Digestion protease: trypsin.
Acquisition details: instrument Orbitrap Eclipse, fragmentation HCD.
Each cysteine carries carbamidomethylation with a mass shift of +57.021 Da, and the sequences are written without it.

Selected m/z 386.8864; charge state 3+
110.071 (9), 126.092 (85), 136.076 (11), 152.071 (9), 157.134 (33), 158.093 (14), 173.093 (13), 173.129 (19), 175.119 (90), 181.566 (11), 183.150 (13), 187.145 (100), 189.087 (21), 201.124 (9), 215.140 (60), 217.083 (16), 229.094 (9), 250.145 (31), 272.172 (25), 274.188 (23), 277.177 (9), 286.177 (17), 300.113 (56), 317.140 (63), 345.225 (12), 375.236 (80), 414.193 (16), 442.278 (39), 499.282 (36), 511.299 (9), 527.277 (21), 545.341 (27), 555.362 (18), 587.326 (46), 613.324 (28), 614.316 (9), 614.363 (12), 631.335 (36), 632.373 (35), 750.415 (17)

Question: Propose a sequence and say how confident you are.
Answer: CRPISK[+42.0106]TVR (0.99)

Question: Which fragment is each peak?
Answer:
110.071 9 ?
126.092 85 K(ac)-NH3 immonium
136.076 11 ?
152.071 9 ?
157.134 33 ?
158.093 14 y1-NH3
173.093 13 ?
173.129 19 ?
175.119 90 y1
181.566 11 ?
183.150 13 ?
187.145 100 ?
189.087 21 ?
201.124 9 ?
215.140 60 ?
217.083 16 ?
229.094 9 ?
250.145 31 ?
272.172 25 ?
274.188 23 y2
277.177 9 ?
286.177 17 ?
300.113 56 b2-NH3
317.140 63 b2
345.225 12 ?
375.236 80 y3
414.193 16 b3
442.278 39 ?
499.282 36 a4
511.299 9 ?
527.277 21 b4
545.341 27 y4
555.362 18 ?
587.326 46 ?
613.324 28 ?
614.316 9 ?
614.363 12 y5-H2O
631.335 36 ?
632.373 35 y5
750.415 17 ?

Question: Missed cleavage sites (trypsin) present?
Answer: Zero.

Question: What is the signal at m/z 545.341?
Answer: The signal at m/z 545.341 corresponds to y4, namely the last 4 residues (KTVR), charge 1+.

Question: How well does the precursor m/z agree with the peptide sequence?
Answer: Computed m/z 386.8852, giving +3.0 ppm error.

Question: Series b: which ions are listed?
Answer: b2, b3 and b4.